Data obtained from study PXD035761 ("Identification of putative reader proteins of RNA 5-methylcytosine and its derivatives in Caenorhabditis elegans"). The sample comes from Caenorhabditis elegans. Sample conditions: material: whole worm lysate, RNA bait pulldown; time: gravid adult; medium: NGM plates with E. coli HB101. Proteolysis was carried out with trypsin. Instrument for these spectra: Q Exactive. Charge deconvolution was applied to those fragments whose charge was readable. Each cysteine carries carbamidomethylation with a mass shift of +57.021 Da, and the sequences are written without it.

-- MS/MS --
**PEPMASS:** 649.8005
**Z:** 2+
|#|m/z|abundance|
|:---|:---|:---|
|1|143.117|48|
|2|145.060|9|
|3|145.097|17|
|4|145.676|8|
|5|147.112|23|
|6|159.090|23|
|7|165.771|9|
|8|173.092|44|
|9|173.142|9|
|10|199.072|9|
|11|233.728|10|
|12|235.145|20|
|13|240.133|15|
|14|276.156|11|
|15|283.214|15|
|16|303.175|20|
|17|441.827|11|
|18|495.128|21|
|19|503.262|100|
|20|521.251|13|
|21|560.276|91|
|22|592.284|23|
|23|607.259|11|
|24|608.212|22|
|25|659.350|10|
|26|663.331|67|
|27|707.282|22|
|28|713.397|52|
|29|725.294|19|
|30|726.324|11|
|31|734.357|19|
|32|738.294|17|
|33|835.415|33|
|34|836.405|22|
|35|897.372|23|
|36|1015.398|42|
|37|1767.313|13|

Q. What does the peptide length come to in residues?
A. A total of 11 residues.

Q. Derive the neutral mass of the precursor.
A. 1297.586 Da; that is (m/z − 1.00728) times 2.

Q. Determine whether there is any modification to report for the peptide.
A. No, nothing to report.

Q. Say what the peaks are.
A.
147.112,y1 +K
276.156,y2 +E
607.259,y5 +ESD
738.294,y6 +M
1015.398,y8 +NY
143.117,a2

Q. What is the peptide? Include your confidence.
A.
* GLLNYMESDEK 99%

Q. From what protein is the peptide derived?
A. Endocytosis protein RME-8 (rme-8, G5ED36), residues 665 to 675.

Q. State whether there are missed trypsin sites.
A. No missed cleavages.

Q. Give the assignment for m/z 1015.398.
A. That peak, m/z 1015.398, is y8: the last 8 residues (NYMESDEK), charge 1+.